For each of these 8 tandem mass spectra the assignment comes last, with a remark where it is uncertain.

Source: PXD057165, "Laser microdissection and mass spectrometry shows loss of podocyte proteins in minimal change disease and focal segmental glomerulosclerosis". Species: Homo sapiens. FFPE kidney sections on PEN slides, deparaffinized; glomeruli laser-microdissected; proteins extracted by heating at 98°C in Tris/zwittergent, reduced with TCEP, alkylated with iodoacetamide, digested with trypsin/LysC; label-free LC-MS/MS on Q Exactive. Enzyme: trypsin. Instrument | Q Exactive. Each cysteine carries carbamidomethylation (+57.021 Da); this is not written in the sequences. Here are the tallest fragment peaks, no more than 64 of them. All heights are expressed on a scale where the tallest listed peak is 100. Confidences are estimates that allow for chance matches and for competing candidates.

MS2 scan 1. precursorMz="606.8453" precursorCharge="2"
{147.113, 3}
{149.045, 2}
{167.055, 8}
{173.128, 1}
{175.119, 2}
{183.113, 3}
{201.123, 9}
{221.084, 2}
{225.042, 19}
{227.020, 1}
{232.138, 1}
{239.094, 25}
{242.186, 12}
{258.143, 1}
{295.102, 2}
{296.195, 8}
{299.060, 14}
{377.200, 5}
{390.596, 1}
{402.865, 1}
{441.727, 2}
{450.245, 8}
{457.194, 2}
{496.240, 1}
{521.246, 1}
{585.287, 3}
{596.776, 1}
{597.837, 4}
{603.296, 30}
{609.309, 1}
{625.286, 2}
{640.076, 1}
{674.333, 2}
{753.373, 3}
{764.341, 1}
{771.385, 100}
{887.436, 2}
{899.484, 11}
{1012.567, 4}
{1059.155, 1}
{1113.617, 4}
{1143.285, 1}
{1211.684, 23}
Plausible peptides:
1) VTIKPAPETEK (0.99)
PTMs: none
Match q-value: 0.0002
Protein's organism: Homo sapiens
Order not fixed by the main ion series: P7-E8, T9-E10
Fragment ions:
{147.113, 3} y1
{149.045, 2} ?
{167.055, 8} ?
{173.128, 1} a2
{175.119, 2} ?
{183.113, 3} b2-H2O
{201.123, 9} b2
{221.084, 2} ?
{225.042, 19} ?
{227.020, 1} ?
{232.138, 1} ?
{239.094, 25} ?
{242.186, 12} internal-IK
{258.143, 1} y2-H2O
{295.102, 2} ?
{296.195, 8} b3-H2O
{299.060, 14} ?
{377.200, 5} y3
{390.596, 1} ?
{402.865, 1} ?
{441.727, 2} y8-NH3++
{450.245, 8} y8++
{457.194, 2} internal-PETE
{496.240, 1} internal-PAPET
{521.246, 1} ?
{585.287, 3} y5-H2O
{596.776, 1} ?
{597.837, 4} precursor-H2O++
{603.296, 30} y5
{609.309, 1} ?
{625.286, 2} ?
{640.076, 1} ?
{674.333, 2} y6
{753.373, 3} y7-H2O
{764.341, 1} ?
{771.385, 100} y7
{887.436, 2} ?
{899.484, 11} y8
{1012.567, 4} y9
{1059.155, 1} ?
{1113.617, 4} y10
{1143.285, 1} ?
{1211.684, 23} ?

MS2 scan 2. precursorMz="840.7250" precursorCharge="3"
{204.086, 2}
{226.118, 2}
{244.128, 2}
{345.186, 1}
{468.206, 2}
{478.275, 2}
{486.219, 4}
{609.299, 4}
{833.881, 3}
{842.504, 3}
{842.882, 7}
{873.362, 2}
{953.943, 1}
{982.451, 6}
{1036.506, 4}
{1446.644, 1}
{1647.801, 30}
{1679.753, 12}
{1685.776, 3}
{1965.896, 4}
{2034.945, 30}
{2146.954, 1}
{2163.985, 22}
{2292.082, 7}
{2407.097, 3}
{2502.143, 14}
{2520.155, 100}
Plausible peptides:
1) [Acetyl]-ADKEAGGSDGPRETAPTSAYSSPAR (0.90)
PTMs: acetylation on the N-terminus
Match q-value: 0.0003
Protein's organism: Homo sapiens
Order not fixed by the main ion series: G7-D9, G10-A15, P16-R25
Fragment ions:
{204.086, 2} ?
{226.118, 2} ?
{244.128, 2} internal-DK
{345.186, 1} ?
{468.206, 2} b4-H2O
{478.275, 2} ?
{486.219, 4} b4
{609.299, 4} ?
{833.881, 3} ?
{842.504, 3} ?
{842.882, 7} ?
{873.362, 2} b9
{953.943, 1} y19++
{982.451, 6} y20++
{1036.506, 4} y10
{1446.644, 1} ?
{1647.801, 30} y16
{1679.753, 12} ?
{1685.776, 3} ?
{1965.896, 4} ?
{2034.945, 30} y21
{2146.954, 1} y22-NH3
{2163.985, 22} y22
{2292.082, 7} y23
{2407.097, 3} y24
{2502.143, 14} ?
{2520.155, 100} precursor

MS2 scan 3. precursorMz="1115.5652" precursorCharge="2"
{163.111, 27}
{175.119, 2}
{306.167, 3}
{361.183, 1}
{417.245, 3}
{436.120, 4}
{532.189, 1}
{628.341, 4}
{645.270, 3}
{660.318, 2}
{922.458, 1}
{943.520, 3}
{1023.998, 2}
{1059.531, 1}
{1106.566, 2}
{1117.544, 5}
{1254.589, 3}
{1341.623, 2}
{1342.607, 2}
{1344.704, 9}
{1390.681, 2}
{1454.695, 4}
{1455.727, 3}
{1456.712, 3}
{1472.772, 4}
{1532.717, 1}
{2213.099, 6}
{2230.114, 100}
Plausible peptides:
1) IASDEEIQGTKDAVIQDLER (0.90)
PTMs: none
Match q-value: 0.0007
Protein's organism: Homo sapiens
Order not fixed by the main ion series: I1-E6, G9-D12, A13-D17, L18-E19
Fragment ions:
{163.111, 27} ?
{175.119, 2} y1
{306.167, 3} ?
{361.183, 1} ?
{417.245, 3} y3
{436.120, 4} ?
{532.189, 1} ?
{628.341, 4} ?
{645.270, 3} b6
{660.318, 2} ?
{922.458, 1} ?
{943.520, 3} y8
{1023.998, 2} ?
{1059.531, 1} ?
{1106.566, 2} precursor-H2O++
{1117.544, 5} ?
{1254.589, 3} ?
{1341.623, 2} b13-NH3
{1342.607, 2} ?
{1344.704, 9} y12
{1390.681, 2} ?
{1454.695, 4} ?
{1455.727, 3} y13-NH3
{1456.712, 3} ?
{1472.772, 4} y13
{1532.717, 1} ?
{2213.099, 6} ?
{2230.114, 100} precursor

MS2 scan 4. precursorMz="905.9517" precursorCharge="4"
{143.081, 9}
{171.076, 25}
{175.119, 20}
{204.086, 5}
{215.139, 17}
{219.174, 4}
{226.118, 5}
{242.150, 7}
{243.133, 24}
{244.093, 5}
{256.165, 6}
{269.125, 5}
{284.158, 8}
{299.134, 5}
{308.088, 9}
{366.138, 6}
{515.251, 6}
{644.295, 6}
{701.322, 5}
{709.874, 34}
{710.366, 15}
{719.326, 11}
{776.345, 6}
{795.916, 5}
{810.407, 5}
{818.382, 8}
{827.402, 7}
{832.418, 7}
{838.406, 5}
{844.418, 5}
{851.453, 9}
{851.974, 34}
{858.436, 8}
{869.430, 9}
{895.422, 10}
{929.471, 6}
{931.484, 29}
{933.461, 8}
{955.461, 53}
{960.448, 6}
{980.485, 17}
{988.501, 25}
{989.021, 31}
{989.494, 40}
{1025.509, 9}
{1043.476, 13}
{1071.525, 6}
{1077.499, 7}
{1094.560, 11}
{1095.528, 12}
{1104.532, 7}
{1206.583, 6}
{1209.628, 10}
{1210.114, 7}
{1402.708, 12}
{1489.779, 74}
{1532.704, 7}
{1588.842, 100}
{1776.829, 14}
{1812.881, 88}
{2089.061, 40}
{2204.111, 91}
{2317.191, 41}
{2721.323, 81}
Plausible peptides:
1) IESSSSQVAEGQTLDLNCLVAGQAHAQVTWHKR (0.90)
PTMs: only the fixed ones
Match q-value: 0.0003
Protein's organism: Homo sapiens
Order not fixed by the main ion series: I1-E2, S3-Q7, A9-Q12, G22-K32
Fragment ions:
{143.081, 9} ?
{171.076, 25} ?
{175.119, 20} y1
{204.086, 5} ?
{215.139, 17} a2
{219.174, 4} ?
{226.118, 5} ?
{242.150, 7} ?
{243.133, 24} b2
{244.093, 5} ?
{256.165, 6} ?
{269.125, 5} ?
{284.158, 8} ?
{299.134, 5} ?
{308.088, 9} ?
{366.138, 6} ?
{515.251, 6} ?
{644.295, 6} ?
{701.322, 5} b7-H2O
{709.874, 34} y12++
{710.366, 15} y5-NH3
{719.326, 11} b7
{776.345, 6} ?
{795.916, 5} ?
{810.407, 5} ?
{818.382, 8} b8
{827.402, 7} ?
{832.418, 7} ?
{838.406, 5} ?
{844.418, 5} ?
{851.453, 9} y15++
{851.974, 34} ?
{858.436, 8} ?
{869.430, 9} ?
{895.422, 10} ?
{929.471, 6} ?
{931.484, 29} y16++
{933.461, 8} ?
{955.461, 53} ?
{960.448, 6} ?
{980.485, 17} ?
{988.501, 25} y17++
{989.021, 31} ?
{989.494, 40} ?
{1025.509, 9} ?
{1043.476, 13} ?
{1071.525, 6} ?
{1077.499, 7} ?
{1094.560, 11} ?
{1095.528, 12} ?
{1104.532, 7} ?
{1206.583, 6} ?
{1209.628, 10} y21++
{1210.114, 7} ?
{1402.708, 12} ?
{1489.779, 74} y13
{1532.704, 7} b15
{1588.842, 100} y14
{1776.829, 14} ?
{1812.881, 88} ?
{2089.061, 40} y18
{2204.111, 91} y19
{2317.191, 41} y20
{2721.323, 81} ?

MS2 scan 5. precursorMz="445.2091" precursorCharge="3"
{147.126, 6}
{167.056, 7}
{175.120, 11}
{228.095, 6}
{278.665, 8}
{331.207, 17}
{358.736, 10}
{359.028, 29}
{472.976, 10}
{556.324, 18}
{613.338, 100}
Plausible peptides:
1) QQEGYDGGPNLR (0.90)
PTMs: none
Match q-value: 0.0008
Protein's organism: Homo sapiens
Order not fixed by the main ion series: Q1-D6, G8-L11
Fragment ions:
{147.126, 6} ?
{167.056, 7} ?
{175.120, 11} y1
{228.095, 6} ?
{278.665, 8} y5++
{331.207, 17} ?
{358.736, 10} ?
{359.028, 29} ?
{472.976, 10} ?
{556.324, 18} y5
{613.338, 100} y6

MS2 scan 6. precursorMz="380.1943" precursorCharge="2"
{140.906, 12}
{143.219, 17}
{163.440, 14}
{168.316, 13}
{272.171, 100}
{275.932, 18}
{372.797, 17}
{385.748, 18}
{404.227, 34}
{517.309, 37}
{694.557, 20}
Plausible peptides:
1) [Acetyl]-M[Oxidation]AAVGPR (0.60)
Fragment ions:
{140.906, 12} ?
{143.219, 17} ?
{163.440, 14} ?
{168.316, 13} ?
{272.171, 100} y2
{275.932, 18} ?
{372.797, 17} ?
{385.748, 18} ?
{404.227, 34} ?
{517.309, 37} ?
{694.557, 20} ?

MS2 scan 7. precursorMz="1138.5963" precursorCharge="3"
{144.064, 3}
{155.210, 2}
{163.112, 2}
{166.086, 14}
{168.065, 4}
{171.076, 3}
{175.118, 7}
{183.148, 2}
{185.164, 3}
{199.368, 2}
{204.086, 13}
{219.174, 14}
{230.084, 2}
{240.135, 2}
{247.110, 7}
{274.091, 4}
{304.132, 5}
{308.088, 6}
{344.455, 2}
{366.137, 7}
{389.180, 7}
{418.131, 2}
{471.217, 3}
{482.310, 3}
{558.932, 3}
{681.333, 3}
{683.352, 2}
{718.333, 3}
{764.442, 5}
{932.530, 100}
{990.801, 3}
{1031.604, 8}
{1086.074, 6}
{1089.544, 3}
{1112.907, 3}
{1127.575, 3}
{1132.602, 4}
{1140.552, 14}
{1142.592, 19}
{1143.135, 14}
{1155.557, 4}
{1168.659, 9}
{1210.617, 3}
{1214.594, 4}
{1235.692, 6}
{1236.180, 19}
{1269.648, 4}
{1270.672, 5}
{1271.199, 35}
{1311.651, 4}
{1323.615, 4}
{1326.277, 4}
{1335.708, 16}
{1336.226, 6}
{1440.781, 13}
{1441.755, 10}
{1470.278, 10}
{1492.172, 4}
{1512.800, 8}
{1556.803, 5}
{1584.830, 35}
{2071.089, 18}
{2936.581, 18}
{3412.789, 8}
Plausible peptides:
1) VM[Oxidation]GSSGPLEASVLVTIEASGSSAVHVPAPGGAPPIR (0.90)
PTMs: oxidation on M2
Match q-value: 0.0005
Protein's organism: Homo sapiens
Order not fixed by the main ion series: V1-M2, G6-E9, A10-V14, T15-G20, S21-V24, P27-A28, P29-A32, P33-I35
Fragment ions:
{144.064, 3} ?
{155.210, 2} ?
{163.112, 2} ?
{166.086, 14} ?
{168.065, 4} ?
{171.076, 3} ?
{175.118, 7} y1
{183.148, 2} ?
{185.164, 3} ?
{199.368, 2} ?
{204.086, 13} ?
{219.174, 14} ?
{230.084, 2} ?
{240.135, 2} b3-CH4SO
{247.110, 7} b2
{274.091, 4} ?
{304.132, 5} b3
{308.088, 6} ?
{344.455, 2} ?
{366.137, 7} ?
{389.180, 7} ?
{418.131, 2} ?
{471.217, 3} b6-CH4SO
{482.310, 3} y4
{558.932, 3} ?
{681.333, 3} ?
{683.352, 2} ?
{718.333, 3} ?
{764.442, 5} y8
{932.530, 100} y10
{990.801, 3} ?
{1031.604, 8} y11
{1086.074, 6} ?
{1089.544, 3} ?
{1112.907, 3} ?
{1127.575, 3} ?
{1132.602, 4} precursor-H2O+++
{1140.552, 14} ?
{1142.592, 19} ?
{1143.135, 14} ?
{1155.557, 4} ?
{1168.659, 9} y12
{1210.617, 3} ?
{1214.594, 4} ?
{1235.692, 6} ?
{1236.180, 19} ?
{1269.648, 4} ?
{1270.672, 5} y27++
{1271.199, 35} ?
{1311.651, 4} ?
{1323.615, 4} ?
{1326.277, 4} ?
{1335.708, 16} ?
{1336.226, 6} ?
{1440.781, 13} ?
{1441.755, 10} ?
{1470.278, 10} ?
{1492.172, 4} ?
{1512.800, 8} y16
{1556.803, 5} ?
{1584.830, 35} ?
{2071.089, 18} y22
{2936.581, 18} y31
{3412.789, 8} ?

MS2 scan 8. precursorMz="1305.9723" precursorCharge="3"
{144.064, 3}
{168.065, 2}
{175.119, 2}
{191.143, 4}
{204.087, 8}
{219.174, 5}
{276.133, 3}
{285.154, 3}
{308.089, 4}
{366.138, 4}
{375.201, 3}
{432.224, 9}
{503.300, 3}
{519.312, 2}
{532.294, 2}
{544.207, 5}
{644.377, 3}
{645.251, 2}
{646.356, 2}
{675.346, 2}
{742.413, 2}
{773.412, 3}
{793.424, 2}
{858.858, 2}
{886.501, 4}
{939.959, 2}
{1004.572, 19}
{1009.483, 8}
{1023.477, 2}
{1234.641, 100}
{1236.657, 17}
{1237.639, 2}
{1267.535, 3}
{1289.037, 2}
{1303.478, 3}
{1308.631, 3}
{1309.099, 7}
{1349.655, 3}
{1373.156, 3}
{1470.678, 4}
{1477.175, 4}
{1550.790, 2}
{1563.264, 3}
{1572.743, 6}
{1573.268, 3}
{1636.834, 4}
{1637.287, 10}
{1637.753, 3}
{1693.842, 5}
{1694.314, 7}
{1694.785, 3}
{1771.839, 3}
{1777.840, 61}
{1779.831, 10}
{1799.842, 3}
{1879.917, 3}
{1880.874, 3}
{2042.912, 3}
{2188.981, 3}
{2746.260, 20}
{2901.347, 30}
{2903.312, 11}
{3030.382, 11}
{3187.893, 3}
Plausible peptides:
1) VFQGVLELEGVEGQELFYTPEMADPKSELFGETAR (0.90)
PTMs: none
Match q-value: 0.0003
Protein's organism: Homo sapiens
Order not fixed by the main ion series: V1-Q3, V5-L6, G10-V11, G13-L16, F17-Y18, P20-A23, P25-K26, S27-E28, L29-A34
Fragment ions:
{144.064, 3} ?
{168.065, 2} ?
{175.119, 2} y1
{191.143, 4} ?
{204.087, 8} ?
{219.174, 5} ?
{276.133, 3} internal-FQ
{285.154, 3} internal-QGV
{308.089, 4} ?
{366.138, 4} ?
{375.201, 3} b3
{432.224, 9} b4
{503.300, 3} ?
{519.312, 2} ?
{532.294, 2} ?
{544.207, 5} internal-PEMAD
{644.377, 3} b6
{645.251, 2} ?
{646.356, 2} ?
{675.346, 2} y12++
{742.413, 2} ?
{773.412, 3} b7
{793.424, 2} y7
{858.858, 2} ?
{886.501, 4} b8
{939.959, 2} y17++
{1004.572, 19} ?
{1009.483, 8} y9
{1023.477, 2} ?
{1234.641, 100} y11
{1236.657, 17} ?
{1237.639, 2} ?
{1267.535, 3} ?
{1289.037, 2} ?
{1303.478, 3} ?
{1308.631, 3} y23++
{1309.099, 7} ?
{1349.655, 3} y12
{1373.156, 3} y24++
{1470.678, 4} ?
{1477.175, 4} ?
{1550.790, 2} ?
{1563.264, 3} y28-H2O++
{1572.743, 6} ?
{1573.268, 3} ?
{1636.834, 4} ?
{1637.287, 10} ?
{1637.753, 3} ?
{1693.842, 5} ?
{1694.314, 7} ?
{1694.785, 3} ?
{1771.839, 3} ?
{1777.840, 61} y16
{1779.831, 10} ?
{1799.842, 3} ?
{1879.917, 3} ?
{1880.874, 3} ?
{2042.912, 3} ?
{2188.981, 3} y19
{2746.260, 20} ?
{2901.347, 30} y26
{2903.312, 11} ?
{3030.382, 11} y27
{3187.893, 3} ?